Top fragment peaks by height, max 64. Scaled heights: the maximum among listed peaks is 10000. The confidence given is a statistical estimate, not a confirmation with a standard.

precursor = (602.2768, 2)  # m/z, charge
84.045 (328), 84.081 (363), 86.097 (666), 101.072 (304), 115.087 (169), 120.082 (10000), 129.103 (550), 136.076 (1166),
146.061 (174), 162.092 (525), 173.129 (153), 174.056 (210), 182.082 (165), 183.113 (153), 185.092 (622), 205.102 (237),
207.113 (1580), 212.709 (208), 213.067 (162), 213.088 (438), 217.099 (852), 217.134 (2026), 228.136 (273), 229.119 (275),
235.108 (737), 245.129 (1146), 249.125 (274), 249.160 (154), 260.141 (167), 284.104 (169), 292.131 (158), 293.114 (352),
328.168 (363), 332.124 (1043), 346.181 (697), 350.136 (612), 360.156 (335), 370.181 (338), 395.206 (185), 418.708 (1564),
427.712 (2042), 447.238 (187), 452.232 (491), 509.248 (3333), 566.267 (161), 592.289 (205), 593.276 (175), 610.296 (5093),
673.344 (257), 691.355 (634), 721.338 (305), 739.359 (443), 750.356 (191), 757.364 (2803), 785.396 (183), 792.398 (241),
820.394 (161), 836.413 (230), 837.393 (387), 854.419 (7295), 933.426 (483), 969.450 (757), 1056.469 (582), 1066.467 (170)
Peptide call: FSDPFTGGGRY, secure
Calculated mass: 1202.5356 Da | Precursor error: +2.8 ppm | Intensity explained: 83% | Bonds covered: 9 of 10 | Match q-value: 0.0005 | Order taken from the database: G9-R10
Peak identities: 182.08 [y1+] | 395.21 [y3+] | 452.23 [y4+] | 509.25 [y5+] | 610.30 [y6+] | 757.36 [y7+] | 854.42 [y8+] | 427.71 [y8++] | 969.45 [y9+] | 1056.47 [y10+] | 235.11 [b2+] | 350.14 [b3+] | 592.29 [y6-H2O+] | 739.36 [y7-H2O+] | 370.18 [y7-H2O++] | 836.41 [y8-H2O+] | 837.39 [y8-NH3+] | 418.71 [y8-H2O++] | 217.10 [b2-H2O+] | 332.12 [b3-H2O+] | 207.11 [a2+] | 593.28 [precursor-H2O++] | 185.09 [int DP-CO] | 213.09 [int DP] | 217.13 [int PF-CO] | 245.13 [int PF] | 249.13 [int FT] | 360.16 [int DPF] | 120.08 [imm(F)] | 136.08 [imm(Y)]

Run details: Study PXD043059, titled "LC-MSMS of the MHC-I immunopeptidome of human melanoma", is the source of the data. Source organism: Homo sapiens. Sample conditions: extract: MHC class I immunoprecipitated peptides. No enzymatic digestion preceded the measurement of these peptides. Instrument used: orbitrap.